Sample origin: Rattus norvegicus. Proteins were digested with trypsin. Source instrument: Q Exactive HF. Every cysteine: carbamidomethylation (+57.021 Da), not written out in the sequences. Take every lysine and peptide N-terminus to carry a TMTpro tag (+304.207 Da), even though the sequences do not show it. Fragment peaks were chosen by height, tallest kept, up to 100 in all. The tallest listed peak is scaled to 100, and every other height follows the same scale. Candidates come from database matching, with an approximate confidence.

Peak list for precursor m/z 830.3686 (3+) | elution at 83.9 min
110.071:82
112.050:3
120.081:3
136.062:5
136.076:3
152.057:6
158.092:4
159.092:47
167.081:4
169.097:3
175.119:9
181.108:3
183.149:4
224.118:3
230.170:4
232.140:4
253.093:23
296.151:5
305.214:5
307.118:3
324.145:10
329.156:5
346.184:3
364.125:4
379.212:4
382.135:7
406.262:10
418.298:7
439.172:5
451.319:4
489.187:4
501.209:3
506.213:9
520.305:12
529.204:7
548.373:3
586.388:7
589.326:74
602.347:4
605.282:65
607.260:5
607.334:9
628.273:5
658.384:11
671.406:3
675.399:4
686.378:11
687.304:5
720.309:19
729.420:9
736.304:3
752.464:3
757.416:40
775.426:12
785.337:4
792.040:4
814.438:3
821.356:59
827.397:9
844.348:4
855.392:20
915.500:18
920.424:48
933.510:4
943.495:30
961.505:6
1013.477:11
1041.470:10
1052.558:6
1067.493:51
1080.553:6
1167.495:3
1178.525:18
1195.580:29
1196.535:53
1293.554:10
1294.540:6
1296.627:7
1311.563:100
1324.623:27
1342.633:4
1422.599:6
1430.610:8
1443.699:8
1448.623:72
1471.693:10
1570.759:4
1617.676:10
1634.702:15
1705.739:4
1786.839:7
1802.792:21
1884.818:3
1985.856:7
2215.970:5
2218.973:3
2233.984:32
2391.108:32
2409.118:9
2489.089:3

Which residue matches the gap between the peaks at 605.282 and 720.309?
The separation is 115.027, consistent with aspartate (D) at residue mass 115.027.

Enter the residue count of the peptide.
18 residues.

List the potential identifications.
TNS[+79.9663]PAWHDEFVTDVCNGR
Confidence: near certain
Next best: none close

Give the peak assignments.
110.071 immonium H
120.081 immonium F
158.092 y1-NH3
159.092 immonium W
169.097 PA internal
175.119 y1
232.140 y2
253.093 HD internal
296.151 WH-CO internal
305.214 cleaved tag
324.145 WH internal
329.156 y3-NH3
346.184 y3
364.125 HDE-H2O internal
382.135 HDE internal
406.262 b1
439.172 WHD internal
489.187 y4-NH3
506.213 y4
520.305 b2
529.204 HDEF internal
589.326 b3-H3PO4
605.282 y5
607.260 PAWHD internal
686.378 b4-H3PO4
687.304 b3
720.309 y6
736.304 PAWHDE internal
757.416 b5-H3PO4
785.337 b10++
821.356 y7
827.397 a5
855.392 b5
920.424 y8
943.495 b6-H3PO4
1013.477 a6
1041.470 b6
1067.493 y9
1080.553 b7-H3PO4
1178.525 b7
1195.580 b8-H3PO4
1196.535 y10
1293.554 b8
1294.540 y11-NH3
1311.563 y11
1324.623 b9-H3PO4
1422.599 b9
1430.610 y12-H2O
1448.623 y12
1471.693 b10-H3PO4
1570.759 b11-H3PO4
1617.676 y13-NH3
1634.702 y13
1705.739 y14
1786.839 b13-H3PO4
1802.792 y15
1884.818 b13
1985.856 y17-H3PO4
2489.089 precursor